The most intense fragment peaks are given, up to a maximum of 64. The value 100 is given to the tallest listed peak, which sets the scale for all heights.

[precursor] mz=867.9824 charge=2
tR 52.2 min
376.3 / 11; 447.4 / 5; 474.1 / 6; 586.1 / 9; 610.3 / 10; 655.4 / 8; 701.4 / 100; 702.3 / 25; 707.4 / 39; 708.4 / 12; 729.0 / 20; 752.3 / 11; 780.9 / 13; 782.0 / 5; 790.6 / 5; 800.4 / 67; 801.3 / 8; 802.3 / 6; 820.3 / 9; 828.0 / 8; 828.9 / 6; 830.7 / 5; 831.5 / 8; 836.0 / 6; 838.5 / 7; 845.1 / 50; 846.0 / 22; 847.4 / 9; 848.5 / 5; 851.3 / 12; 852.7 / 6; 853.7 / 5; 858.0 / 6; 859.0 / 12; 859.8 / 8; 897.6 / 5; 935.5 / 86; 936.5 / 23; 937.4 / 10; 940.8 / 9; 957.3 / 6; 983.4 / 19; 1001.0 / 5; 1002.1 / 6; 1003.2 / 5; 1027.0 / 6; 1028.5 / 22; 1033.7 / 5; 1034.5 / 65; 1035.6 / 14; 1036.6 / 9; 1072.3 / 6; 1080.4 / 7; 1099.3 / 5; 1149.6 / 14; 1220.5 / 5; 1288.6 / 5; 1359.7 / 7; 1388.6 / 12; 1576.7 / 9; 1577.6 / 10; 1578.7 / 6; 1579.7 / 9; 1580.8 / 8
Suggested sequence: [TMT6plex]-VT[Formyl]GADVPMPYAK[TMT6plex] [fairly high, 85%]
Modifications: a TMT 6/10/11-plex tag on the N-terminus, formylation on T2 and a TMT 6/10/11-plex tag on K12 | Molecular formula: C73[13C]8H129N15[15N]2O22S | Error: +4.3 ppm | Matched intensity: 59% | Cleavages seen: 9 of 11 | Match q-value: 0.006 | Source protein: Pyruvate dehydrogenase E1 component subunit beta, mitochondrial (Pdhb, Q9D051) | Organism: Mus musculus | Measured neutral mass: 1733.950 Da
Peak assignments: 701.4 b5 | 935.5 y6 | 800.4 b6 | 1034.5 y7 | 707.4 y4 | 702.3 b5+i | 936.5 y6+i | 1028.5 b8 | 1035.6 y7+i | 1149.6 y8 | 708.4 y4+i | 859.0 precursor-H2O^2 | 1388.6 y11-H2O | 376.3 y1 | 610.3 y3 | 801.3 b6+i | 838.5 y5 | 1359.7 b11 | 897.6 b7 | 1220.5 y9 | 447.4 y2 | 1288.6 b10

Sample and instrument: The sample was taken from Mus musculus. Proteolysis was carried out with trypsin. MS2 spectra: CID, acquired on LTQ Orbitrap Velos. Fragment tolerance: 0.5 m/z.